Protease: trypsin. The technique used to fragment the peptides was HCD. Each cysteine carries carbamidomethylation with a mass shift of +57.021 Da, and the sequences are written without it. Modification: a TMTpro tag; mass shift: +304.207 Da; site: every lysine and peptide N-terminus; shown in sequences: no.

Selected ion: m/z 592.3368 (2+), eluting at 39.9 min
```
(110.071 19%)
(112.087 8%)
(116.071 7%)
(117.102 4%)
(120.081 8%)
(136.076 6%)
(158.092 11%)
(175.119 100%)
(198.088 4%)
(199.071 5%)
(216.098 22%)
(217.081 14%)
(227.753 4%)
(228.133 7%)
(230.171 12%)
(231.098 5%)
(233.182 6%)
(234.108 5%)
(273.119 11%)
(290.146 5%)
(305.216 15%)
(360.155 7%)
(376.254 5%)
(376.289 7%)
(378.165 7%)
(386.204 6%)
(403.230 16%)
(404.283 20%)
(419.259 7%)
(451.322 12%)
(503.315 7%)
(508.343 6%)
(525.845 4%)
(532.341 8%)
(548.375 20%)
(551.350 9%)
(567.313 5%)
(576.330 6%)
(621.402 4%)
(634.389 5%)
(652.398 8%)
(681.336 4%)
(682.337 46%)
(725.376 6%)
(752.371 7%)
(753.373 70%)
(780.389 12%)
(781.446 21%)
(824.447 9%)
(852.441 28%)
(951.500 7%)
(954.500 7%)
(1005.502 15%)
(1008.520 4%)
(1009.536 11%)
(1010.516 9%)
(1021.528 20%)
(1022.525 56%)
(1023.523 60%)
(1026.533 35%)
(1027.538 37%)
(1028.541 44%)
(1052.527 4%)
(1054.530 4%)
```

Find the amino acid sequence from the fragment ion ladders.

A neutral mass of 1182.659 Da follows from the precursor at m/z 592.3368 with charge 2+.

We read the y series from the C-terminus, starting from water plus a proton (19.018):
y1 175.119: +156.101 = R
y2 290.146: +115.027 = D
y3 403.230: +113.084 = L/I
y? 780.389: +377.159 = residues left unassigned
The gap from the last y ion to the whole peptide (MH+) is 403.28, which corresponds to V with the terminal +304.21

b series read N-terminus first; origin at a proton (1.007):
b1 404.283: +403.276 = V with the terminal +304.21
b2 551.350: +147.067 = F
b3 652.398: +101.048 = T
b4 781.446: +129.048 = E
Remainder from the last b ion to MH+ minus water: 384.21 = residues left unassigned

The matching peptide is VFTEIDR; 1182.657 Da is its calculated mass. The steps do not tell L from I, so the letters chosen there are not shown by the ladders.

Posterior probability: 0.99
Fragment ions:
ion	m/z
y1	175.119
y2	290.146
y3	403.230
y6	780.389
b1	404.283
b2	551.350
b3	652.398
b4	781.446
y1-NH3	158.092
y2-NH3	273.119
y3-NH3	386.204
b3-H2O	634.389
a1	376.289
int. FTE-H2O	360.155
int. FTE	378.165
immonium R-NH3	112.087
immonium F	120.081
whole tag	305.216